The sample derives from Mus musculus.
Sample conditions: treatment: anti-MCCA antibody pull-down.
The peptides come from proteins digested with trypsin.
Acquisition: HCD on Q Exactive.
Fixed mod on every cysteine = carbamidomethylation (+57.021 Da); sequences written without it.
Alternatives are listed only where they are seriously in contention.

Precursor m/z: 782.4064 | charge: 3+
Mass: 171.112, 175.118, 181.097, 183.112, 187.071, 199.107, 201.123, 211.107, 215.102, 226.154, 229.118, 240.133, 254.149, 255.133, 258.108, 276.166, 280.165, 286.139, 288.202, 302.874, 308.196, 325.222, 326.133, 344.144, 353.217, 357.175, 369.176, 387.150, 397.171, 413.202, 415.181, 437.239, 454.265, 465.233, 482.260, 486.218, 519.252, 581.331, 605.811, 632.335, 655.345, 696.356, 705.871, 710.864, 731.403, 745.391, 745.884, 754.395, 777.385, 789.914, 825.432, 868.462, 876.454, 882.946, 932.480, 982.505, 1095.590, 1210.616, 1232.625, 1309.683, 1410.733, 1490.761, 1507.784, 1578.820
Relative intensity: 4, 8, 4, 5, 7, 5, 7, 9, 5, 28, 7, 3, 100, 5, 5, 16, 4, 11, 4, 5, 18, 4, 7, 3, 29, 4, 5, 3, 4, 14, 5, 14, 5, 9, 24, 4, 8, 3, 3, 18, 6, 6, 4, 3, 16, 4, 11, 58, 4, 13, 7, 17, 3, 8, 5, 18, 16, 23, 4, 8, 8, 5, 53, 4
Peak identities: 171.112 [PT-CO internal] | 175.118 [y(1)] | 181.097 [PT-H2O internal] | 183.112 [TV-H2O internal] | 187.071 [DA internal] | 199.107 [PT internal] | 201.123 [TV internal] | 211.107 [VE-H2O internal] | 215.102 [VD internal] | 226.154 [a(2)] | 229.118 [VE internal] | 240.133 [AAP internal] | 254.149 [b(2)] | 258.108 [DAA internal] | 276.166 [y(2)] | 286.139 [VDA internal] | 325.222 [a(3)] | 326.133 [EVD-H2O internal] | 344.144 [EVD internal] | 353.217 [b(3)] | 357.175 [LNE internal] | 413.202 [PTVD internal] | 415.181 [EVDA internal] | 454.265 [a(4)] | 465.233 [b(4)-NH3] | 482.260 [b(4)] | 519.252 [y(4)] | 581.331 [b(5)] | 605.811 [y(10) 2+] | 632.335 [y(5)] | 655.345 [y(11) 2+] | 696.356 [b(6)] | 705.871 [y(12) 2+] | 731.403 [y(6)] | 745.391 [y(13)-H2O 2+] | 745.884 [y(13)-NH3 2+] | 754.395 [y(13) 2+] | 789.914 [y(14) 2+] | 825.432 [y(15) 2+] | 868.462 [y(7)] | 882.946 [y(16) 2+] | 932.480 [y(17) 2+] | 982.505 [y(8)] | 1095.590 [y(9)] | 1210.616 [y(10)] | 1309.683 [y(11)] | 1410.733 [y(12)] | 1490.761 [y(13)-NH3] | 1507.784 [y(13)] | 1578.820 [y(14)]
Hits:
1) [Delta:H(2)C(2)]-LNVEVDAAPTVDLNHVLNETR (very likely, 85%)
2) none of these (long shot, 15%)
Calculated monoisotopic mass: 2344.2023 Da
Explained intensity: 89%
Measured neutral mass: 2344.197 Da
Order taken from the database: L1-N2, N18-E19